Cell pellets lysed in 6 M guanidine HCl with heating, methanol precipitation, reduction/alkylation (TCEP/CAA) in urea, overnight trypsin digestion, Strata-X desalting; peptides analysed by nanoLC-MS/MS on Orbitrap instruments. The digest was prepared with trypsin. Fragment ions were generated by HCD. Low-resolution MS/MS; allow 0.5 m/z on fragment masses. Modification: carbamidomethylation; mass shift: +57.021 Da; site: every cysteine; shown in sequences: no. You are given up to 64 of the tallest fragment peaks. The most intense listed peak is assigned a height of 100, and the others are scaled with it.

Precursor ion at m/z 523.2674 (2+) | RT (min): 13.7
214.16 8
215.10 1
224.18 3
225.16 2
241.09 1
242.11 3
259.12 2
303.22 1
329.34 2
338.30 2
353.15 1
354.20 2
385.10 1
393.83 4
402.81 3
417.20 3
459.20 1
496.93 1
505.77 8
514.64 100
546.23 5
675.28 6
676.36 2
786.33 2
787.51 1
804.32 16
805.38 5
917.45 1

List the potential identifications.
QIEEENKR, high

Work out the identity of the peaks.
214.16 (a2), 224.18 (b2-H2O), 242.11 (b2), 353.15 (b3-H2O), 393.83 (y6-H2O 2+), 402.81 (y6 2+), 417.20 (y3), 514.64 (p-H2O 2+), 546.23 (y4), 675.28 (y5), 676.36 (y5 13C), 786.33 (y6-H2O), 787.51 (y6-H2O 13C), 804.32 (y6), 805.38 (y6 13C)